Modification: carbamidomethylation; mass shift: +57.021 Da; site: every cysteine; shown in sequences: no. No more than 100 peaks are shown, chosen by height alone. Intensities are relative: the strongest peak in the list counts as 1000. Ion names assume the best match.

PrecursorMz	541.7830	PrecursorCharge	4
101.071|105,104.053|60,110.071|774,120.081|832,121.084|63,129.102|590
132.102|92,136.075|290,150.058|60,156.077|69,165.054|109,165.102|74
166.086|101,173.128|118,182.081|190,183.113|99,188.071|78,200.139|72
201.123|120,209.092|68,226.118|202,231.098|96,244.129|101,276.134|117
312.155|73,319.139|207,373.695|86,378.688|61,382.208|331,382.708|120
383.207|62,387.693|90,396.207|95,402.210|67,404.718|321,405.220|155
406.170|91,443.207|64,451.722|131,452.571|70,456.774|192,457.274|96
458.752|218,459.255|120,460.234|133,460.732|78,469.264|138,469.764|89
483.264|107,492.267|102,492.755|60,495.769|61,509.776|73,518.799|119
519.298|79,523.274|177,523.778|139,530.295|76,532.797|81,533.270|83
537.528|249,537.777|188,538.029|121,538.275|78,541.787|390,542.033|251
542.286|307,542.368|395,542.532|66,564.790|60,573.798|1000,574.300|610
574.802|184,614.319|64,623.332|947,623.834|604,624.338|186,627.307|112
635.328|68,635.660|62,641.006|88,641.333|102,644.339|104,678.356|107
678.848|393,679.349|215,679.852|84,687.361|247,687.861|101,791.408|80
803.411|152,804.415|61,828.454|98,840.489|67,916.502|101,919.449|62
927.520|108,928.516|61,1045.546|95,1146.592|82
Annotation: 182.08 y(1) +Y, 319.14 y(2) +H, 406.17 y(3) +S, 373.70 y(6)²⁺ +RIA, 803.41 y(7) +G, 402.21 y(7)²⁺, 916.50 y(8) +L, 458.75 y(8)²⁺, 1045.55 y(9) +E, 523.27 y(9)²⁺, 1146.59 y(10) +T, 573.80 y(10)²⁺, 623.33 y(11)²⁺ +V, 687.36 y(12)²⁺ +Q, 641.01 y(17)³⁺, 244.13 b(2) +DK, 530.30 b(5) +KTG, 644.34 b(6) +N, 791.41 b(7) +F, 396.21 b(7)²⁺, 919.45 b(8) +Q, 460.23 b(8)²⁺, 509.78 b(9)²⁺ +V, 564.79 y(10)-H2O²⁺, 614.32 y(11)-H2O²⁺, 678.36 y(12)-H2O²⁺, 678.85 y(12)-NH3²⁺, 226.12 b(2)-H2O, 627.31 b(6)-NH3, 387.69 b(7)-NH3²⁺, 451.72 b(8)-NH3²⁺, 537.53 precursor-NH3⁴⁺, 541.79 precursor⁴⁺, 173.13 internal VT-CO, 183.11 internal VT-H2O, 201.12 internal VT, 231.10 internal TE, 276.13 internal FQ, 101.07 Q immonium, 110.07 H immonium, 120.08 F immonium, 136.08 Y immonium, 121.08 F immonium M+1, 459.26 y(8)²⁺ M+1, 460.73 b(8)²⁺ M+1, 523.78 y(9)²⁺ M+1, 537.78 precursor-NH3⁴⁺ M+1, 538.03 precursor-NH3⁴⁺ M+2, 538.28 precursor-NH3⁴⁺ M+3, 542.03 precursor⁴⁺ M+1, 542.29 precursor⁴⁺ M+2, 542.53 precursor⁴⁺ M+3, 574.30 y(10)²⁺ M+1, 574.80 y(10)²⁺ M+2, 623.83 y(11)²⁺ M+1, 624.34 y(11)²⁺ M+2, 679.35 y(12)-NH3²⁺ M+1, 679.85 y(12)-NH3²⁺ M+2, 687.86 y(12)²⁺ M+1, 804.42 y(7) M+1
Likeliest peptide: DKKTGNFQVTELGRIASHY
Chance of being right: 0.98
Mods: none
Molecular formula: C95H150N28O30
Calculated monoisotopic mass: 2163.1073 Da
Mass error: -2.0 ppm
Explained intensity: 72%
Cleavages seen: 13 of 18
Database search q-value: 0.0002
Neutral mass: 2163.103 Da

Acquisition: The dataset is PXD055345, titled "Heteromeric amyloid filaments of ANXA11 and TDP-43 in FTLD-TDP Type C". The sample was sourced from Homo sapiens. Recorded for this sample: material: prefrontal cortex, sarkosyl-insoluble filament extract; clinical group: FTLD-TDP type C; extract: sarkosyl-insoluble, chymotrypsin digest; fraction: 1. The proteins had been digested by chymotrypsin. Instrument: Q Exactive Plus, HCD.